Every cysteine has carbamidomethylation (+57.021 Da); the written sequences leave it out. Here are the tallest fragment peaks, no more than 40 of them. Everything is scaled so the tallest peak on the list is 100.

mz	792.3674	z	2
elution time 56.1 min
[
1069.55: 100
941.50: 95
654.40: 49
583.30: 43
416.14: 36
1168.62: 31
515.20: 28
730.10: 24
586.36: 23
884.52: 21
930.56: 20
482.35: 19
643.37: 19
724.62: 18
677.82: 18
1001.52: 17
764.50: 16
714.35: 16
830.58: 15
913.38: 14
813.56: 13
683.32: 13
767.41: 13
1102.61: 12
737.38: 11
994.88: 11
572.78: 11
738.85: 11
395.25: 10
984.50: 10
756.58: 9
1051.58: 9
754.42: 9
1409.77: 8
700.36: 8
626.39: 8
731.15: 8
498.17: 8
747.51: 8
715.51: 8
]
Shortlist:
  DNWVQGVMATSGYR, 0.99
Modifications: none; Precursor error: +0.3 ppm; Share of listed intensity explained: 74%; Backbone bonds with an ion: 10 of 13; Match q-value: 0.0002; Protein match: Trafficking protein particle complex II-specific subunit 130 (TRS130, Q03660); Organism: Saccharomyces cerevisiae; Precursor neutral mass: 1582.720 Da; Order not fixed by the main ion series: D1-N2, V7-M8, G12-Y13
Peak identities: 395.25 (y(3)), 416.14 (b(3)), 482.35 (y(4)), 498.17 (b(4)-NH3), 515.20 (b(4)), 583.30 (y(5)), 626.39 (b(5)-NH3), 643.37 (b(5)), 654.40 (y(6)), 677.82 (y(12)^2+), 683.32 (b(6)-NH3), 700.36 (b(6)), 767.41 (y(7)-H2O), 884.52 (y(8)), 913.38 (b(8)-NH3), 930.56 (b(8)), 941.50 (y(9)), 984.50 (b(9)-NH3), 1001.52 (b(9)), 1051.58 (y(10)-H2O), 1069.55 (y(10)), 1102.61 (b(10)), 1168.62 (y(11)), 1409.77 (b(13))

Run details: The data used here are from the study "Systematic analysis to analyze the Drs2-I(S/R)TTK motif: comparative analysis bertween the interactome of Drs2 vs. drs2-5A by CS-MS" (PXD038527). The sample was sourced from Saccharomyces cerevisiae. The sample: material: cells; treatment: DSSO crosslinking 2.5 mM; extract: GFP-Trap pull-down. The digest was prepared with trypsin. MS2 spectra: CID, acquired on LTQ Orbitrap Velos. MS2 resolution: low (0.5 m/z tolerance).